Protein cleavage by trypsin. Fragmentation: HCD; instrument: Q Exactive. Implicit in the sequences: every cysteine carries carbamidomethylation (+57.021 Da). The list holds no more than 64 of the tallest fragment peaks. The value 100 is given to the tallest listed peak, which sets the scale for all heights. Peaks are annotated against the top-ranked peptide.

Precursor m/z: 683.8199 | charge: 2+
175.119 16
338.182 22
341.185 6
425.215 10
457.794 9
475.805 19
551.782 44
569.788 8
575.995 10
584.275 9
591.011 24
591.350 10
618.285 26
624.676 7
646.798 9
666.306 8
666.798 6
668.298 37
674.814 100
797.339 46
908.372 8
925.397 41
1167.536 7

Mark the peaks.
y1	175.12
y2	338.18
b3-NH3	425.22
y8++	584.28
y5	668.30
parent-H2O++	674.81
y6	797.34
y7-NH3	908.37
y7	925.40
y8	1167.54

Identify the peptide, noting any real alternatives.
{"QAK(+114.04)QESNEYR": "almost certain"}

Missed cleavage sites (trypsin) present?
No missed sites.

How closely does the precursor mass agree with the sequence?
Calc. m/z 683.8209, error -1.5 ppm.

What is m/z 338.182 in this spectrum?
The peak at m/z 338.182 is y2: the last 2 residues (YR), charge 1+.